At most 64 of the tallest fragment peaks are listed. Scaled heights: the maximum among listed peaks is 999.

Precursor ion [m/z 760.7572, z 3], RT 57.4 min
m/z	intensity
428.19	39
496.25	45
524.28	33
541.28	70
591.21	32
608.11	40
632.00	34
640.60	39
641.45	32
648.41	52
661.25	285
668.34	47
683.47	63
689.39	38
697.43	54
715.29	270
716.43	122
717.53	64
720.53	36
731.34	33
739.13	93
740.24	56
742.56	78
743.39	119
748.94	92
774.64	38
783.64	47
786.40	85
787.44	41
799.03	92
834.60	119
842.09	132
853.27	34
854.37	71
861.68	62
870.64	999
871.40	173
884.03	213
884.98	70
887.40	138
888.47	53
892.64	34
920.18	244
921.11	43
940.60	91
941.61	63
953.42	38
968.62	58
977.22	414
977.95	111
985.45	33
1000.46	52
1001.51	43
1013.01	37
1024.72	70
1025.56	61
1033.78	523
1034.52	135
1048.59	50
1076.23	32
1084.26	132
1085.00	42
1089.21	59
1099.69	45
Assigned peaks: 715.29 -> y_7, 786.40 -> y_8 +A, 887.40 -> y_9 +T, 1000.46 -> y_10 +L, 1099.69 -> y_11 +V, 648.41 -> y_13++ +PV, 842.09 -> y_16++ +YSH, 870.64 -> y_17++ +G, 920.18 -> y_18++ +V, 977.22 -> y_19++ +N, 1033.78 -> y_20++ +L, 1084.26 -> y_21++ +T, 541.28 -> b_5, 985.45 -> b_9, 524.28 -> b_5-NH3, 743.39 -> b_7-H2O, 739.13 -> b_14-H2O++, 716.43 -> y_7 isotope, 787.44 -> y_8 isotope, 888.47 -> y_9 isotope
First choice: ITLNVGYSHPVVLTAPEGVSVK
Reliability: 99%
Modified residues: none
Measured neutral mass: 2279.250 Da
Residues the ladder does not order: Y7-H9, P10-V11, P16-K22

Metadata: Peptides were generated by digestion with trypsin. Data were collected with CID fragmentation on LTQ Orbitrap Velos. Fragment masses are of low resolution, good to about 0.5 m/z.